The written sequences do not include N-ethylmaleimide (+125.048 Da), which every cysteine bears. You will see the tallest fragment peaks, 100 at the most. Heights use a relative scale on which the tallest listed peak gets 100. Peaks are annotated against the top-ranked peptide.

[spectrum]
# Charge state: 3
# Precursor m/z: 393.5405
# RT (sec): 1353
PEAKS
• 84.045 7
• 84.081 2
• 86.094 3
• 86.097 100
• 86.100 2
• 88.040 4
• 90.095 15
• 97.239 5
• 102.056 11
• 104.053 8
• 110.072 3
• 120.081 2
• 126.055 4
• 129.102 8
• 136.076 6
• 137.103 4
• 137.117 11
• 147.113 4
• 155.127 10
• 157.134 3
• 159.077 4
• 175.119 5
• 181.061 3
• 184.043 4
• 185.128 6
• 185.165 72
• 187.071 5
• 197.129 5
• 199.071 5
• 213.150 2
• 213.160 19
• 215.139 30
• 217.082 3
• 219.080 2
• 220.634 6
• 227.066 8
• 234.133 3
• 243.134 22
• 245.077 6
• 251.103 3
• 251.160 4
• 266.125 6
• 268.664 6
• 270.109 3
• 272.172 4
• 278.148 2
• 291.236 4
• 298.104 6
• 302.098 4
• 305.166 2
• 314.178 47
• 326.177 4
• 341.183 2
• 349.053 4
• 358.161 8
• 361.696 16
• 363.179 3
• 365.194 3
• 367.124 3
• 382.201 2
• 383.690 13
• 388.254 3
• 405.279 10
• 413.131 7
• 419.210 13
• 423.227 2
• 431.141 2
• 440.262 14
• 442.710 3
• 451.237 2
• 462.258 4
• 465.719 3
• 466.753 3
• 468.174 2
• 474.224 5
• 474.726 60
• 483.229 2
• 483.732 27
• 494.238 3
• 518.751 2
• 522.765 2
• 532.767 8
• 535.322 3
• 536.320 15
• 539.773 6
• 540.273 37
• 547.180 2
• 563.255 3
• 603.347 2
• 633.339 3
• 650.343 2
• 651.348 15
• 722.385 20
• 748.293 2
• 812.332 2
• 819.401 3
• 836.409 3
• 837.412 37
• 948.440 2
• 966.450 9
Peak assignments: 155.127 [y1 +K[+8.0142]]; 291.236 [y2 +K[+8.0142]]; 405.279 [y3 +N]; 536.320 [y4 +M]; 268.664 [y4 2+]; 651.348 [y5 +D]; 326.177 [y5 2+]; 722.385 [y6 +A]; 361.696 [y6 2+]; 837.412 [y7 +D]; 419.210 [y7 2+]; 966.450 [y8 +E]; 483.732 [y8 2+]; 540.273 [y9 2+ +L]; 213.160 [b2 +VL]; 137.117 [y1-H2O]; 388.254 [y3-NH3]; 633.339 [y5-H2O]; 819.401 [y7-H2O]; 948.440 [y8-H2O]; 474.726 [y8-H2O 2+]; 185.165 [a2]; 159.077 [int(DA-CO)]; 187.071 [int(DA)]; 215.139 [int(LE-CO)]; 217.082 [int(ED-CO)]; 227.066 [int(ED-H2O)]; 243.134 [int(LE)]; 245.077 [int(ED)]; 251.160 [int(NK[+8.0142])]; 302.098 [int(DAD)]; 358.161 [int(LED)]; 382.201 [int(MNK[+8.0142])]; 431.141 [int(EDAD)]; 84.045 [imm. E-H2O]; 86.097 [imm. L/I]; 88.040 [imm. D]; 102.056 [imm. E]; 104.053 [imm. M]
Candidate sequences: {"VLEDADMNK[+8.0142]K[+8.0142]": "99%"}
Monoisotopic mass: 1177.5984 Da; Mass error: +1.1 ppm; Share of listed intensity explained: 68%; Bond coverage: 9 of 9; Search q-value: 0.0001; Protein match: Endoplasmic reticulum chaperone BiP (Hsc70-3, P29844); Location: 345-354; Organism: Drosophila melanogaster; Precursor neutral mass: 1177.600 Da; Order not fixed by the main ion series: none

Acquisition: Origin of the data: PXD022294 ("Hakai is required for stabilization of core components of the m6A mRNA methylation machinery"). The biological source of the sample is Drosophila melanogaster. Experimental condition: strain: S2R+; material: cells; silac mix: Hakai knockdown (heavy) vs lacZ control knockdown (light), forward. Digested with trypsin. MS instrument: Q Exactive Plus | fragmentation: HCD.